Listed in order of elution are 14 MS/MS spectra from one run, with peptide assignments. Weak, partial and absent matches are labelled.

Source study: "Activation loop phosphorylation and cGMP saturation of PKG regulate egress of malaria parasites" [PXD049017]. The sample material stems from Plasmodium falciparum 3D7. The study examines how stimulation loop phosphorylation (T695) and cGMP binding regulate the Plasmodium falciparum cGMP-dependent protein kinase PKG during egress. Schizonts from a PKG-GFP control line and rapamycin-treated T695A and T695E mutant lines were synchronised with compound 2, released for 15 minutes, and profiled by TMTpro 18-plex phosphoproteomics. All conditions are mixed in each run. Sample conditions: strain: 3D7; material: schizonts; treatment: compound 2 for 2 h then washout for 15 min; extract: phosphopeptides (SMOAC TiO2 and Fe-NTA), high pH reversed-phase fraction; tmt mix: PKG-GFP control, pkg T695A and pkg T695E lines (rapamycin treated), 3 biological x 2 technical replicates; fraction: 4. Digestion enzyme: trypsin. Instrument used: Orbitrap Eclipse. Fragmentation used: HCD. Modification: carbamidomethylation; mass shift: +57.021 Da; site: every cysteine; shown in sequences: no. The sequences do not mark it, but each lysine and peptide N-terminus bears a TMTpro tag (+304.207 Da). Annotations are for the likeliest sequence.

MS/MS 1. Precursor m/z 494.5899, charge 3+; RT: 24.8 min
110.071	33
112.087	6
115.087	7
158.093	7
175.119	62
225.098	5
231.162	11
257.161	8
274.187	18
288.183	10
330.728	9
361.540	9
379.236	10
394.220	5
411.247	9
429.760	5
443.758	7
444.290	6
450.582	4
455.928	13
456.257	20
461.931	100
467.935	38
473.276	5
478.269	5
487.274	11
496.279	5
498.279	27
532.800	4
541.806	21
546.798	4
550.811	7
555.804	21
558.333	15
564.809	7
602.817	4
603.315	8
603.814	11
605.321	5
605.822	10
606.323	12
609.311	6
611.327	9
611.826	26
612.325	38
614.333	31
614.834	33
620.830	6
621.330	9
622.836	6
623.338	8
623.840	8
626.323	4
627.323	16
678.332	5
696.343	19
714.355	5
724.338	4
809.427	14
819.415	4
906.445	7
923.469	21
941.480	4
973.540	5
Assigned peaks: 175.119 y1; 274.187 y2; 411.247 y3; 498.279 y4; 627.323 y5; 231.162 b1^2; 288.183 b2^2; 158.093 y1-NH3; 257.161 y2-NH3; 394.220 y3-NH3; 609.311 y5-H2O; 696.343 y6-H3PO4; 809.427 y7-H3PO4; 923.469 y8-H3PO4; 558.333 b2-NH3; 379.236 b4-H3PO4^2; 443.758 b5-H3PO4^2; 973.540 b6-H3PO4; 487.274 b6-H3PO4^2; 555.804 b7-H3PO4^2; 461.931 parent-H3PO4^3; 225.098 SH internal; 110.071 immonium H; 112.087 immonium R-NH3
Putative peptide: RNLS(ph)ESHVR, 99%
Precursor mass error: +0.4 ppm; Cleavages seen: 7 of 8

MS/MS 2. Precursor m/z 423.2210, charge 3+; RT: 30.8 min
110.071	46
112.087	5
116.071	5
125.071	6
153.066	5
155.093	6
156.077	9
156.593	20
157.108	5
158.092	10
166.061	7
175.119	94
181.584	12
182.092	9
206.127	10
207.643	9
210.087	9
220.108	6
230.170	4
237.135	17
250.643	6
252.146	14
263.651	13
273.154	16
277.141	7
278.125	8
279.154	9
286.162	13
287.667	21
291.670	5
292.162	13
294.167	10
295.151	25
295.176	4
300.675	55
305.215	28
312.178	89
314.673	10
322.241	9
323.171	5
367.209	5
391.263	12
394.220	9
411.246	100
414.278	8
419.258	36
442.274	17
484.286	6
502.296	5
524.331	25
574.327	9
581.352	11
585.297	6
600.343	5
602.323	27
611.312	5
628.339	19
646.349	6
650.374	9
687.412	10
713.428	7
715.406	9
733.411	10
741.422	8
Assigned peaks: 175.119 y1; 312.178 y2; 156.593 y2^2; 411.246 y3; 206.127 y3^2; 524.331 y4; 581.352 y5; 419.258 b1; 157.108 y1-H2O; 158.092 y1-NH3; 294.167 y2-H2O; 295.151 y2-NH3; 394.220 y3-NH3; 650.374 y6-H3PO4; 502.296 b2-H2O; 646.349 b4-H3PO4; 391.263 a1; 237.135 VH internal; 110.071 immonium H; 112.087 immonium R-NH3; 305.215 cleaved tag
Putative peptide: NTS(ph)GLVHR, 80% or NT(ph)SGLVHR, 20%

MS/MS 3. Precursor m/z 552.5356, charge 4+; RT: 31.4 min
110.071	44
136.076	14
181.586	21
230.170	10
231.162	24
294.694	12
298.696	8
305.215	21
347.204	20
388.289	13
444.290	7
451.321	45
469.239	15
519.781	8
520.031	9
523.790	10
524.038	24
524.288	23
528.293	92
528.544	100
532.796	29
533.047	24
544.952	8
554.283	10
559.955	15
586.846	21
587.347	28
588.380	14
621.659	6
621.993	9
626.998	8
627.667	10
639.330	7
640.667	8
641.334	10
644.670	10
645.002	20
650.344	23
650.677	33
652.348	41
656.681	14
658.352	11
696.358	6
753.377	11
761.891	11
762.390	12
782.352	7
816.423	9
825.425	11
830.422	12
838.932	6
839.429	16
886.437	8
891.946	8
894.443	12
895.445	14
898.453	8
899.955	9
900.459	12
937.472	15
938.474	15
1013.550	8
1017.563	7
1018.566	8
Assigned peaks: 451.321 y1; 588.380 y2; 294.694 y2^2; 586.846 y7^2; 231.162 b1^2; 347.204 b3-H3PO4^2; 937.472 b5-H3PO4; 469.239 b5-H3PO4^2; 110.071 immonium H; 136.076 immonium Y; 305.215 cleaved tag; 587.347 y7^2 M+1; 938.474 b5-H3PO4 M+1
Putative peptide: RYS(ph)EDSRINNHK, 90%
Precursor mass error: -0.4 ppm; Cleavages seen: 4 of 11

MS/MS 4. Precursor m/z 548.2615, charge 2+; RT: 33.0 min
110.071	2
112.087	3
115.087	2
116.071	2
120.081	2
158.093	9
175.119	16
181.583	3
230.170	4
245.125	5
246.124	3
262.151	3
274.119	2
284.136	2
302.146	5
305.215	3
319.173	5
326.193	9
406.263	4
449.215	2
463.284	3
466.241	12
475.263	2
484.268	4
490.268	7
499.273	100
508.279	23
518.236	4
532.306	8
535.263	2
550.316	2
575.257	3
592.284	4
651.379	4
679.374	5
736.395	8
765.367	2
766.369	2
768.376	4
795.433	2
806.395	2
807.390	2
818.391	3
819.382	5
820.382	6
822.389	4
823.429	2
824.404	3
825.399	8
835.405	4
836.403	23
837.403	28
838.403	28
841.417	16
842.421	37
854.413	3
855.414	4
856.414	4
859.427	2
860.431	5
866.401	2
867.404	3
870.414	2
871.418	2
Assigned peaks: 175.119 y1; 262.151 y2; 319.173 y3; 466.241 y4; 406.263 b1; 463.284 b2; 158.093 y1-NH3; 245.125 y2-NH3; 302.146 y3-NH3; 449.215 y4-NH3; 535.263 y5-H3PO4; 592.284 y6-H3PO4; 532.306 b3-H3PO4; 679.374 b4-H3PO4; 736.395 b5-H3PO4; 823.429 b6-H3PO4; 499.273 parent-H3PO4^2; 112.087 immonium R-NH3; 120.081 immonium F; 305.215 cleaved tag
Putative peptide: TGS(ph)FGSR, 95%
Precursor mass error: +0.2 ppm; Cleavages seen: 6 of 6

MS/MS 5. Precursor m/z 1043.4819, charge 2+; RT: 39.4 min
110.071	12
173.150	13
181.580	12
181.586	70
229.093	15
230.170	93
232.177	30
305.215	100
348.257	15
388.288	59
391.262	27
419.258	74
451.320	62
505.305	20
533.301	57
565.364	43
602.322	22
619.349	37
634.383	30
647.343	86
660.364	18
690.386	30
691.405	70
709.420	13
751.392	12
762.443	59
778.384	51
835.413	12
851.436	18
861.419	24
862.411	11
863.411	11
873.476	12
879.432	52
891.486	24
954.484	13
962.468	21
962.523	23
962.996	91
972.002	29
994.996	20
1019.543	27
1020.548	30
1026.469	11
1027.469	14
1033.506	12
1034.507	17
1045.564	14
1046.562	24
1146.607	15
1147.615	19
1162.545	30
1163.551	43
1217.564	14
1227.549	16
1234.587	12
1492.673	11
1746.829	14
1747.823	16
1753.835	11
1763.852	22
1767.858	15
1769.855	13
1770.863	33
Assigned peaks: 451.320 y1; 565.364 y2; 419.258 b1; 533.301 b2; 647.343 b3; 778.384 b4; 879.432 b5; 1026.469 b6; 634.383 y3-H3PO4; 691.405 y4-H3PO4; 762.443 y5-H3PO4; 891.486 y6-H3PO4; 962.523 y7-H3PO4; 861.419 b5-H2O; 862.411 b5-NH3; 962.468 b6-CH4SO; 1033.506 b7-CH4SO; 1162.545 b8-CH4SO; 391.262 a1; 505.305 a2; 619.349 a3; 851.436 a5; 305.215 cleaved tag; 863.411 b5-NH3 M+1; 1027.469 b6 M+1
Putative peptide: NNNMTM(ox)AEAGS(ph)NK, 99%
Precursor mass error: -1.2 ppm; Cleavages seen: 8 of 12

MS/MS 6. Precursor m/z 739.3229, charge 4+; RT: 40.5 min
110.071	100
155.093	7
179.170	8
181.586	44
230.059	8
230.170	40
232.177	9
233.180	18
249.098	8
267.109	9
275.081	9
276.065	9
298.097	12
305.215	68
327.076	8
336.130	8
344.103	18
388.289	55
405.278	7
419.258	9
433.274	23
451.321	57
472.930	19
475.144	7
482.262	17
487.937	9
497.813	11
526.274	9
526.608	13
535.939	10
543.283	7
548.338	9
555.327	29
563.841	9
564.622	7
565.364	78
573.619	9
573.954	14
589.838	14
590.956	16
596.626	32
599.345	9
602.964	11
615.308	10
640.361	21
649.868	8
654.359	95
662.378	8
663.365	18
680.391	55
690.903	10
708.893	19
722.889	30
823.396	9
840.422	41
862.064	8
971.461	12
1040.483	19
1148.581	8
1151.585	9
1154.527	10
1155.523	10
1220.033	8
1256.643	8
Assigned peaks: 451.321 y1; 565.364 y2; 680.391 y3; 840.422 y4; 971.461 y5; 433.274 b1; 497.813 b3^2; 555.327 b4^2; 548.338 y2-NH3; 662.378 y3-H2O; 663.365 y3-NH3; 823.396 y4-NH3; 1040.483 y6-H3PO4; 1154.527 y7-H3PO4; 589.838 b5-H3PO4^2; 654.359 b6-H3PO4^2; 722.889 b7-H3PO4^2; 405.278 a1; 249.098 EH-H2O internal; 267.109 EH internal; 275.081 CN internal; 276.065 CD internal; 298.097 HC internal; 110.071 immonium H; 305.215 cleaved tag; 1155.523 y7-H3PO4 M+1
Putative peptide: QKEDS(ph)EHCNS(ph)MCDNK, 99%
Precursor mass error: -0.1 ppm; Cleavages seen: 8 of 14

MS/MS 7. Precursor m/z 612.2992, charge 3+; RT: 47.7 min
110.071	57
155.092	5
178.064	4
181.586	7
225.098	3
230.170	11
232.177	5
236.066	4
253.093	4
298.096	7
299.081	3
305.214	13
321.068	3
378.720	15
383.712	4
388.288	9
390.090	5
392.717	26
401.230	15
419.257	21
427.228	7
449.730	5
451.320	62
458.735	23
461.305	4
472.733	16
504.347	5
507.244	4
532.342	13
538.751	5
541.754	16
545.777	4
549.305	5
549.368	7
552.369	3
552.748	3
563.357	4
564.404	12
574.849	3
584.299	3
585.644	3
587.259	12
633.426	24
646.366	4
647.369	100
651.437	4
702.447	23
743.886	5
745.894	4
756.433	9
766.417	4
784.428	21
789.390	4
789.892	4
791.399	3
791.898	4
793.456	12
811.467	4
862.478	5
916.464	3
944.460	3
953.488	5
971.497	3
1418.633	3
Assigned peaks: 451.320 y1; 564.404 y2; 419.257 b1; 532.342 b2; 647.369 b3; 784.428 b4; 392.717 b4^2; 944.460 b5; 472.733 b5^2; 552.748 b6^2; 633.426 y3-H3PO4; 793.456 y4-H3PO4; 953.488 y5-H3PO4; 545.777 y6-H3PO4^2; 766.417 b4-H2O; 383.712 b4-H2O^2; 587.259 b7-H3PO4^2; 504.347 a2; 756.433 a4; 916.464 a5; 225.098 DH-CO internal; 253.093 DH internal; 298.096 HC internal; 321.068 CC internal; 110.071 immonium H; 305.214 cleaved tag
Putative peptide: NLDHCCS(ph)IK, 99%
Precursor mass error: -0.3 ppm; Cleavages seen: 8 of 8

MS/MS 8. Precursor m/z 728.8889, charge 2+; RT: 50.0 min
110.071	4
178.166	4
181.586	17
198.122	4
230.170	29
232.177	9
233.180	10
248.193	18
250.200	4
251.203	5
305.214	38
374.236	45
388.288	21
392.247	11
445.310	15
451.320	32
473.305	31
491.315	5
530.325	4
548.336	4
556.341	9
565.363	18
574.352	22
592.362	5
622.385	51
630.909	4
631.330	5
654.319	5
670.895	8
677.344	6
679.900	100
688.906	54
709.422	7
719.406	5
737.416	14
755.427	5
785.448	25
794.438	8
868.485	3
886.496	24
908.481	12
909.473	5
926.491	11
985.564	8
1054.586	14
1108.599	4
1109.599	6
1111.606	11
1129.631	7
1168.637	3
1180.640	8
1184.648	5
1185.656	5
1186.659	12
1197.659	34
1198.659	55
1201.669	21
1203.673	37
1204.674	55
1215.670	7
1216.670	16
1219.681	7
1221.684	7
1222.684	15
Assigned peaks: 451.320 y1; 565.363 y2; 622.385 y3; 785.448 y4; 886.496 y5; 985.564 y6; 548.336 y2-NH3; 868.485 y5-H2O; 473.305 b2-H3PO4; 574.352 b3-H3PO4; 654.319 b3-H2O; 737.416 b4-H3PO4; 794.438 b5-H3PO4; 908.481 b6-H3PO4; 679.900 parent-H3PO4^2; 305.214 cleaved tag
Putative peptide: S(ph)VTYGNK, 98%
Precursor mass error: +0.9 ppm; Cleavages seen: 6 of 6

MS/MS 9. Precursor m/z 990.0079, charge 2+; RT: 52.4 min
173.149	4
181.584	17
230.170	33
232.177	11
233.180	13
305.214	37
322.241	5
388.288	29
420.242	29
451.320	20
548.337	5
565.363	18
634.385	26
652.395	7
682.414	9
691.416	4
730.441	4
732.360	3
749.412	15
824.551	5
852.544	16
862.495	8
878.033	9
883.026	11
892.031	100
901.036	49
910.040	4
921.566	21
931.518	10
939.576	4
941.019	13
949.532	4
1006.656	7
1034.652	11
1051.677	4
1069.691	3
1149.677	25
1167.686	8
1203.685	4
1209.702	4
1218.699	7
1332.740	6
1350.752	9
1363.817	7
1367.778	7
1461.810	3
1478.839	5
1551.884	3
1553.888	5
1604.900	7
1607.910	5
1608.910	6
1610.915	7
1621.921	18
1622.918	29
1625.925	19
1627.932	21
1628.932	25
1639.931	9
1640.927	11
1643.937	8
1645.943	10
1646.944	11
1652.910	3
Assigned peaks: 451.320 y1; 565.363 y2; 732.360 y3; 420.242 b1; 852.544 b2; 548.337 y2-NH3; 634.385 y3-H3PO4; 749.412 y4-H3PO4; 862.495 y5-H3PO4; 1461.810 y7-H3PO4; 921.566 b3-H3PO4; 1034.652 b4-H3PO4; 1149.677 b5-H3PO4; 824.551 a2; 941.019 parent-H3PO4^2; 305.214 cleaved tag
Putative peptide: DKS(ph)IDS(ph)NK, 99%
Precursor mass error: +0.9 ppm; Cleavages seen: 5 of 7

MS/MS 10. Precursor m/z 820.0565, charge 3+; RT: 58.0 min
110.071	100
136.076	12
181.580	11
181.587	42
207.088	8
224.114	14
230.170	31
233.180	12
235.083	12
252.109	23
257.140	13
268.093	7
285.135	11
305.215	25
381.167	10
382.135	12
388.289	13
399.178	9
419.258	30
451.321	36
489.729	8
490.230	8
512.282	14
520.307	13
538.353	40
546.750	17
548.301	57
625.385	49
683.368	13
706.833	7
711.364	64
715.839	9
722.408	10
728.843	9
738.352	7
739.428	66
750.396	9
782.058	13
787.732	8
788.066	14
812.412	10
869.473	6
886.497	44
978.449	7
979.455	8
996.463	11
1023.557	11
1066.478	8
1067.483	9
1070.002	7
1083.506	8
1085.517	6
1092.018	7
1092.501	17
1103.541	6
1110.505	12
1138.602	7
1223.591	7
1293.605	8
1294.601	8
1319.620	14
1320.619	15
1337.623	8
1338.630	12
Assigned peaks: 451.321 y1; 538.353 y2; 625.385 y3; 739.428 y4; 886.497 y5; 1023.557 y6; 512.282 y6^2; 419.258 b1; 548.301 b2; 711.364 b3; 812.412 b4; 722.408 y4-NH3; 869.473 y5-NH3; 996.463 b6-H3PO4; 1110.505 b7-H3PO4; 1223.591 b8-H3PO4; 1337.623 b9-H3PO4; 520.307 a2; 683.368 a3; 224.114 NH-CO internal; 252.109 NH internal; 257.140 HF-CO internal; 285.135 HF internal; 399.178 NHF internal; 110.071 immonium H; 136.076 immonium Y; 305.215 cleaved tag; 1338.630 b9-H3PO4 M+1
Putative peptide: NEYTS(ph)DNINHFNSSK, 98%
Precursor mass error: +0.7 ppm; Cleavages seen: 10 of 14

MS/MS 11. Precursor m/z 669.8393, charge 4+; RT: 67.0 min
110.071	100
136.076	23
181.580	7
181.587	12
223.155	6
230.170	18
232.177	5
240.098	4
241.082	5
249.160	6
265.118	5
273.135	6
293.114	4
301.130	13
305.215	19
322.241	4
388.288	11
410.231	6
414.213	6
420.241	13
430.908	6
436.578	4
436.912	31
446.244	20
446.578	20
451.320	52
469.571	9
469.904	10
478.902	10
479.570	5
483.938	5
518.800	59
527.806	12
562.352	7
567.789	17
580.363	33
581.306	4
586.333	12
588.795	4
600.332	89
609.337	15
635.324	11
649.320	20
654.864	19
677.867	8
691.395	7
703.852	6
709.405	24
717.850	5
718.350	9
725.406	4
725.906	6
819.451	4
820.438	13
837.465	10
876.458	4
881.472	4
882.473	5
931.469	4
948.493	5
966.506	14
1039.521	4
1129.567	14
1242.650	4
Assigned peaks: 451.320 y1; 580.363 y2; 709.405 y3; 837.465 y4; 966.506 y5; 1129.567 y6; 1242.650 y7; 420.241 b1; 567.789 b4^2; 649.320 b5^2; 717.850 b6^2; 478.902 b6^3; 562.352 y2-H2O; 691.395 y3-H2O; 819.451 y4-H2O; 820.438 y4-NH3; 410.231 y4-H2O^2; 948.493 y5-H2O; 518.800 b4-H3PO4^2; 600.332 b5-H3PO4^2; 725.406 b7-H3PO4^2; 265.118 YE-CO internal; 273.135 YH-CO internal; 293.114 YE internal; 301.130 YH internal; 414.213 YHI internal; 110.071 immonium H; 136.076 immonium Y; 305.215 cleaved tag; 725.906 b7-H3PO4^2 M+1
Putative peptide: DKS(ph)DYHIYEQEEK, 99%
Precursor mass error: -0.8 ppm; Cleavages seen: 10 of 12

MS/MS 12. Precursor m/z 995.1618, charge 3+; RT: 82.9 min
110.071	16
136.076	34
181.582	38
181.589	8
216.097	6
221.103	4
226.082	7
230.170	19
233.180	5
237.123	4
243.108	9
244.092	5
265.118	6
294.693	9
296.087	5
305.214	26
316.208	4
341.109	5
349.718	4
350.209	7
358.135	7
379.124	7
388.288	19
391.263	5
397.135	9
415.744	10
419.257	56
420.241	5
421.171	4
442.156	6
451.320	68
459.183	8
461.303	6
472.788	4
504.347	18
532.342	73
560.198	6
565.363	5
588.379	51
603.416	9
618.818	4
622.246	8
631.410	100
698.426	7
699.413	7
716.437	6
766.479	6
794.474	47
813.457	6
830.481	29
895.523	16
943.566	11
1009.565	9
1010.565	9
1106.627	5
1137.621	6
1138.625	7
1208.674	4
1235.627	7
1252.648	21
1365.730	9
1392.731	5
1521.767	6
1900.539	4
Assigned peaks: 451.320 y1; 588.379 y2; 294.693 y2^2; 716.437 y3; 830.481 y4; 415.744 y4^2; 943.566 y5; 1106.627 y6; 419.257 b1; 532.342 b2; 631.410 b3; 794.474 b4; 895.523 b5; 1009.565 b6; 1137.621 b7; 1252.648 b8; 1365.730 b9; 698.426 y3-H2O; 699.413 y3-NH3; 350.209 y3-NH3^2; 813.457 y4-NH3; 1235.627 b8-NH3; 391.263 a1; 504.347 a2; 603.416 a3; 766.479 a4; 216.097 TN internal; 237.123 YT-CO internal; 243.108 NQ internal; 244.092 QD internal; 265.118 YT internal; 358.135 NQD internal; 459.183 TNQD internal; 110.071 immonium H; 136.076 immonium Y; 305.214 cleaved tag; 1010.565 b6 M+1; 1138.625 b7 M+1
Putative peptide: NIVYTNQDIES(ph)DTYINQHK, 65% or NIVYTNQDIESDT(ph)YINQHK, 35%

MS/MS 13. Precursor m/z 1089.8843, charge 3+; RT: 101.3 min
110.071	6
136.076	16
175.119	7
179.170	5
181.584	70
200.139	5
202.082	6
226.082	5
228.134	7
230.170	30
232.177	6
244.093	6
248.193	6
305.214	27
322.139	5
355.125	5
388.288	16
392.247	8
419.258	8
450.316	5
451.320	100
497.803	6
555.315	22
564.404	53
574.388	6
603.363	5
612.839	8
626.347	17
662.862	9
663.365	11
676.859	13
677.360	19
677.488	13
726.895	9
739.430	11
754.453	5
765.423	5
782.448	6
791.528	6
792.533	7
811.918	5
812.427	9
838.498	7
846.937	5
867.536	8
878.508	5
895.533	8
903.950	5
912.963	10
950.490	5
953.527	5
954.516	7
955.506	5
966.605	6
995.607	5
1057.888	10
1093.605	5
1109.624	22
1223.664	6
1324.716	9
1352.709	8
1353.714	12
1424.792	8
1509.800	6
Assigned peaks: 451.320 y1; 564.404 y2; 677.488 y3; 791.528 y4; 782.448 b4; 895.533 b5; 497.803 b6^2; 1109.624 b7; 555.315 b7^2; 1223.664 b8; 1352.709 b9; 676.859 b9^2; 811.918 b12^2; 765.423 b4-NH3; 878.508 b5-NH3; 846.937 b13-NH3^2; 903.950 b14-NH3^2; 754.453 a4; 867.536 a5; 1324.716 a9; 322.139 SYA internal; 136.076 immonium Y; 305.214 cleaved tag; 677.360 b9^2 M+1; 812.427 b12^2 M+1; 1353.714 b9 M+1
Putative peptide: RSYALVDNEVGNSNIS(ph)DEENIIK, 75% or RSYALVDNEVGNS(ph)NISDEENIIK, 25%

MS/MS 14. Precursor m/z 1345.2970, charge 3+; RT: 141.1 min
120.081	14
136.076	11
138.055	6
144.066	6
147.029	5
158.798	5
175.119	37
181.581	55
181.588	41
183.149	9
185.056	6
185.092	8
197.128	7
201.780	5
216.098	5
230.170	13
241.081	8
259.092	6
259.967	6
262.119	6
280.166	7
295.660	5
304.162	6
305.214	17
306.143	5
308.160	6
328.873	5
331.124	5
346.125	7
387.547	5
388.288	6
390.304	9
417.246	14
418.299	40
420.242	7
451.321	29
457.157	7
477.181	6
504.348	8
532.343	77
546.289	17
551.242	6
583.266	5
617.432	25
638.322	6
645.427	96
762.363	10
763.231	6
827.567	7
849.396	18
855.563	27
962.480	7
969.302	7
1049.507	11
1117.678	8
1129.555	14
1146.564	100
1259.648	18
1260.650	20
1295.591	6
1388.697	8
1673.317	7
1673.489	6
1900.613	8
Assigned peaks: 175.119 y1; 304.162 y2; 417.246 y3; 546.289 y4; 762.363 y6; 849.396 y7; 962.480 y8; 1049.507 y9; 1146.564 y10; 1259.648 y11; 1388.697 y12; 418.299 b1; 532.343 b2; 645.427 b3; 855.563 b5; 390.304 a1; 504.348 a2; 617.432 a3; 827.567 a5; 185.092 PS internal; 216.098 TN internal; 241.081 EE-H2O internal; 259.092 EE internal; 262.119 FN internal; 331.124 DTN internal; 346.125 EDT internal; 120.081 immonium F; 305.214 cleaved tag; 1260.650 y11 M+1
Putative peptide: INIPIFNS(ph)QTNTEEDTNNSEELPSLSSEEIER, 55% or INIPIFNSQT(ph)NTEEDTNNSEELPSLSSEEIER, 10% or INIPIFNSQTNTEEDTNNS(ph)EELPSLSSEEIER, 10% or INIPIFNSQTNT(ph)EEDTNNSEELPSLSSEEIER, 5%